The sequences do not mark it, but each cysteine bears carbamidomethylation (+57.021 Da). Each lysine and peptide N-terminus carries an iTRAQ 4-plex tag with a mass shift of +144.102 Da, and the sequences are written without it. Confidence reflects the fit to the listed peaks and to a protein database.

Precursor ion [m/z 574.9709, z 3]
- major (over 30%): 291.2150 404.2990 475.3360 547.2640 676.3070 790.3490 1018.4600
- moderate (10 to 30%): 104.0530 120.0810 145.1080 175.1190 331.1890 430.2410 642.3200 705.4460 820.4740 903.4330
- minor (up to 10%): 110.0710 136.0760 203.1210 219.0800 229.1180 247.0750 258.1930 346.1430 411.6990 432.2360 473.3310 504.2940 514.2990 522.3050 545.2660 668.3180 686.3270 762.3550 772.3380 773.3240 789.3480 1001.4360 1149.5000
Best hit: WTDENIDMVALK
Certainty: high, 99%
Modifications: only the fixed ones; Molecular formula: C71[13C]6H123N17[15N]2O23S; Calculated mass: 1721.8902 Da; Mass error: +0.4 ppm; Intensity explained: 81%; Bonds covered: 11 of 11; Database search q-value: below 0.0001; Precursor neutral mass: 1721.891 Da; Order not shown by the fragments: none
Fragment annotation:
104.0530	imm M
145.1080	intact tag
219.0800	int. DM-CO
229.1180	int. ID
247.0750	int. DM
291.2150	y_1
331.1890	b_1
346.1430	int. DMV
404.2990	y_2
432.2360	b_2
475.3360	y_3
547.2640	b_3
676.3070	b_4
705.4460	y_5
762.3550	a_5
772.3380	b_5-H2O
773.3240	b_5-NH3
790.3490	b_5
820.4740	y_6
903.4330	b_6
1001.4360	b_7-NH3
1018.4600	b_7
1149.5000	b_8

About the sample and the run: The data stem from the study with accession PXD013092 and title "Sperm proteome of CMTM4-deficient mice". The sample derives from Mus musculus. Recorded for this sample: material: sperm; itraq mix: Cmtm4 knockout and wild type. The proteins had been digested by trypsin. Acquisition was done on Q Exactive.